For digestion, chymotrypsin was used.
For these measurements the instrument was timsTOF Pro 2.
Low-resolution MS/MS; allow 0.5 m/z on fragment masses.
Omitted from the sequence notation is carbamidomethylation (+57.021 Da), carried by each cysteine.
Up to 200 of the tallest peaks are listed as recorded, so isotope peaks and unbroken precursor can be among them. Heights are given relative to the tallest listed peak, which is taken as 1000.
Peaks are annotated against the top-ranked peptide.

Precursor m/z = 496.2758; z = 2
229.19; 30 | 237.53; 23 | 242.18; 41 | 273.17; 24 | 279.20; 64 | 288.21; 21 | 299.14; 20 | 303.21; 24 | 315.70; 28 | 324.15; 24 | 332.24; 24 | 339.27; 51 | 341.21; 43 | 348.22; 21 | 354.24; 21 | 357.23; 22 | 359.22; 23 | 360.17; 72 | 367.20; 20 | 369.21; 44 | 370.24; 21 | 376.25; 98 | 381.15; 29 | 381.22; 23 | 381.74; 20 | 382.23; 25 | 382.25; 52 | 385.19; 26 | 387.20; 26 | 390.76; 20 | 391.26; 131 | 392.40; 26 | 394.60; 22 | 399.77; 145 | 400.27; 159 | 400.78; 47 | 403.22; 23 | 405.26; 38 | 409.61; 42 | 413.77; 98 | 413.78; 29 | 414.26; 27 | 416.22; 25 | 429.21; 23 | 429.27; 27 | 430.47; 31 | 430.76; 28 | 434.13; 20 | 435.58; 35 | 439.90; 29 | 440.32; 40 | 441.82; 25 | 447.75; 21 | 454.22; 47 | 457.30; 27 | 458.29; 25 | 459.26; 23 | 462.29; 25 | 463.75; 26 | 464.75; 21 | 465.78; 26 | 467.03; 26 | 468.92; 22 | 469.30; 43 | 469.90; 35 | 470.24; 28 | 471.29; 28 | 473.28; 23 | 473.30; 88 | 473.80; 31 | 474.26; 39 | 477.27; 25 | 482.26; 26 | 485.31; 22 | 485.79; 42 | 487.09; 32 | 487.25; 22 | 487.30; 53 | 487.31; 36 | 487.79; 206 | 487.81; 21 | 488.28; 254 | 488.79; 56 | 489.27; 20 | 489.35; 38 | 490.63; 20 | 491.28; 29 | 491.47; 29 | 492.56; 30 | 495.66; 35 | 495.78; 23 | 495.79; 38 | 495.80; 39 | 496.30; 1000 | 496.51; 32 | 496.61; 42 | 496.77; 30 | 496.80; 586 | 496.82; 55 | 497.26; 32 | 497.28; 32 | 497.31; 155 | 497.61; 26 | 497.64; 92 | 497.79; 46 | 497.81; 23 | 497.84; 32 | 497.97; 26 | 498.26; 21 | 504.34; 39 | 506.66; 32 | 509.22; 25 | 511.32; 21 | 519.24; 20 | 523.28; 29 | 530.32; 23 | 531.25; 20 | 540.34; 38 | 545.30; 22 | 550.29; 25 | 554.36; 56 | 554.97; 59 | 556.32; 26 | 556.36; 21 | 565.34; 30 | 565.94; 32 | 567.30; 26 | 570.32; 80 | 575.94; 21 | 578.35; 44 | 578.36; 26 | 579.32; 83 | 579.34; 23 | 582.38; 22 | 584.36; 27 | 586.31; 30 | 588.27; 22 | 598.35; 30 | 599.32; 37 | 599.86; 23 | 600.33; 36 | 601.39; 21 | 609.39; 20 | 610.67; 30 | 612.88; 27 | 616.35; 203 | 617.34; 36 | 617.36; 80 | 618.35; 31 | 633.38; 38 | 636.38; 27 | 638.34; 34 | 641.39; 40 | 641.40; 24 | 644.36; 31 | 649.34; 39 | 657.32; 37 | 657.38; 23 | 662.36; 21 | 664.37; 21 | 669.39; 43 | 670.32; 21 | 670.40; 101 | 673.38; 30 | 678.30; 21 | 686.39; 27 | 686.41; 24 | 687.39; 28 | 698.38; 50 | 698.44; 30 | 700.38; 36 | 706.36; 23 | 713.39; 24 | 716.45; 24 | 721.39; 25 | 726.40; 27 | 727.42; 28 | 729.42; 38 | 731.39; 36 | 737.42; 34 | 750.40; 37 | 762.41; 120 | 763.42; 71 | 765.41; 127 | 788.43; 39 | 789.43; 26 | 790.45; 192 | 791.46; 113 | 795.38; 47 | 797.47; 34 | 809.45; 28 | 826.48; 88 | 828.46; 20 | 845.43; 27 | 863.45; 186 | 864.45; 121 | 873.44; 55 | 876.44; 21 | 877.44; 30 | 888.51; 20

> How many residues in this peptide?
Number of residues: 8.

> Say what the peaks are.
m/z 488.28: b4+
m/z 616.35: b5+
m/z 863.45: y7+
m/z 864.45: y7+ isotope
m/z 762.41: y6+
m/z 376.25: y3+
m/z 826.48: b7+
m/z 763.42: y6+ isotope
m/z 279.20: y2+
m/z 341.21: b3-H2O+
m/z 504.34: y4+
m/z 633.38: y5+
m/z 617.34: b5+ isotope
m/z 598.35: b5-H2O+
m/z 713.39: b6+
m/z 359.22: b3+
m/z 381.74: y6++

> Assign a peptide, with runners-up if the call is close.
KTEEKPIF (99%)

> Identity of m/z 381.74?
Peak m/z 381.74 -> y6++: the last 6 residues (EEKPIF), charge 2+.

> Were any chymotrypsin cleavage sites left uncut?
The peptide contains none.

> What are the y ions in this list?
y2, y3, y4, y5, y6 and y7.

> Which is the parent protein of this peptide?
ATP synthase F(1) complex subunit gamma, mitochondrial (ATP5F1C, P36542), residues 197 to 204.